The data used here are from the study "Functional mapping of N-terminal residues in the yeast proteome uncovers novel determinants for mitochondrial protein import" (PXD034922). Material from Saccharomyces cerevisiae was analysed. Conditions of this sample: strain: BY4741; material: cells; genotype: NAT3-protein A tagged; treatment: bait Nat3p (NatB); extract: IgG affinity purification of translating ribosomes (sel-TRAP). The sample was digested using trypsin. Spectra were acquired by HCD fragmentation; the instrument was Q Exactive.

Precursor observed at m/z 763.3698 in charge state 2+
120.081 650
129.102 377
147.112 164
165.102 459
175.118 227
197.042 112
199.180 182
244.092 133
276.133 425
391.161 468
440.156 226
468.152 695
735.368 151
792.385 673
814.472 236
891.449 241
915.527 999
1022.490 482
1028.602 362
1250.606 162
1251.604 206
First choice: FQDIMVGPQSFEK
Probability correct: 0.99
Modified residues: none
Formula: C69H104N16O21S
Matched intensity: 54%
Bonds covered: 8 of 12
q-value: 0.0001
Protein match: Flippase kinase 1 (FPK1, P53739)
Position in protein: 486-498
Observed mass: 1524.725 Da
Order not shown by the fragments: F1-Q2, P8-F11
Assigned peaks:
ion	m/z
y7	792.385
Imm-F	120.081
y9	1022.490
b3	391.161
b2	276.133
y1-H2O	129.102
y8	891.449
b11 isotope	1251.604
y1	147.112
b11	1250.606
y6	735.368
int(QD)	244.092